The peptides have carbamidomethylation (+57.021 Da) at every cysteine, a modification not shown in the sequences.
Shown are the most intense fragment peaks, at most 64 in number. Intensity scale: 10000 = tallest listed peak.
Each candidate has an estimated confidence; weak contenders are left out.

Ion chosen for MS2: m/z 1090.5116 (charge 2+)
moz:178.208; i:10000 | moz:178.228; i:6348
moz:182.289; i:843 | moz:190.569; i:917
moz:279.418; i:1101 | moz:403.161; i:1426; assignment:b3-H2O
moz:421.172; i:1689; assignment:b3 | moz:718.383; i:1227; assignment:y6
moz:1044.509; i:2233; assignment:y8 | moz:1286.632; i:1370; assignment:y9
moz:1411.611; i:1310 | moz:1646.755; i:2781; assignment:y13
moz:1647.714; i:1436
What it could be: {"EYQLSDSAK(+114.04)YYLTDVDR": "90%"}
Mods: a diglycine remnant of ubiquitin on K9 | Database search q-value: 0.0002 | From protein: Guanine nucleotide-binding protein subunit alpha-11 (GNA11, P29992) | Order not fixed by the main ion series: E1-Q3, S5-A8, L12-R17

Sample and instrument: Sample organism: Homo sapiens. Cleavage enzyme: trypsin. MS/MS on Orbitrap Fusion Lumos, fragmentation by HCD.